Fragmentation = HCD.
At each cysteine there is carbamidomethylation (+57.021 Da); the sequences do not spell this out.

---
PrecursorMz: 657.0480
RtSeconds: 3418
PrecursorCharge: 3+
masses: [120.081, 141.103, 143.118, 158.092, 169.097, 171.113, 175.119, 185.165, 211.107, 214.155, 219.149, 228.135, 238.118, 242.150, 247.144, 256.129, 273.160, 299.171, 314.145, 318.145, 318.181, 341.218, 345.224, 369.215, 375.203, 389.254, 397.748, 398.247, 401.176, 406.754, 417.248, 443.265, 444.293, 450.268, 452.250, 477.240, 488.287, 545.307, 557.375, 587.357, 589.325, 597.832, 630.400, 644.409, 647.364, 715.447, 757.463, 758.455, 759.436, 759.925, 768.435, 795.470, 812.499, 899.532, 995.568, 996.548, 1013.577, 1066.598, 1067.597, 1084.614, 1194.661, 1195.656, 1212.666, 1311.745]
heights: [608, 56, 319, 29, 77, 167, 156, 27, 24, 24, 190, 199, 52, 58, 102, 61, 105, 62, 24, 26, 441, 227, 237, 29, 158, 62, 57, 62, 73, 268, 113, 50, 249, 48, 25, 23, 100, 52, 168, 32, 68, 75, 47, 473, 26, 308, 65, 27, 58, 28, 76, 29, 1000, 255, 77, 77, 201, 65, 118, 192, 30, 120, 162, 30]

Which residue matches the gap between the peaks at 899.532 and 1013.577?
Here the gap is 114.045, a match for asparagine (N) with its residue mass of 114.043.

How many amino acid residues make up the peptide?
Peptide length = 19 residues.

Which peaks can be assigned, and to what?
  120.08 imm. F
  141.10 internal PA-CO
  143.12 a2
  158.09 y1-NH3
  169.10 internal PA
  171.11 b2
  175.12 y1
  214.16 internal QL-CO
  219.15 internal FV-CO
  228.14 internal VQ
  238.12 internal SPA-H2O
  242.15 internal QL
  247.14 internal FV
  256.13 internal SPA
  299.17 internal VQA
  314.15 internal QAN
  318.18 b3
  341.22 internal VQL
  345.22 y3
  369.22 internal PASL
  375.20 internal FVQ
  389.25 a4
  397.75 y8-H2O^2
  401.18 internal QANS
  406.75 y8^2
  417.25 b4
  444.29 y4
  450.27 y9^2
  488.29 internal IFVQ
  545.31 b5
  557.38 y5
  597.83 y12-H2O^2
  644.41 y6
  647.36 y13-H2O^2
  715.45 y7
  757.46 b7
  768.44 y15-NH3^2
  795.47 y8-NH3
  812.50 y8
  899.53 y9
  995.57 y10-H2O
  996.55 y10-NH3
  1013.58 y10
  1066.60 y11-H2O
  1084.61 y11
  1194.66 y12-H2O
  1212.67 y12
  1311.75 y13

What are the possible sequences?
GIFVQLVQANSPASLVGLR (very strong)

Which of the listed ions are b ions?
b2, b3, b4, b5 and b7.

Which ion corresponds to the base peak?
m/z 812.499 represents y8, namely the last 8 residues (PASLVGLR), charge 1+.

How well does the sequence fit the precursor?
A theoretical m/z of 657.0458 puts the error at +3.3 ppm.

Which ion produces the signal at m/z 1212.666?
m/z 1212.666 is y12: the last 12 residues (QANSPASLVGLR), charge 1+.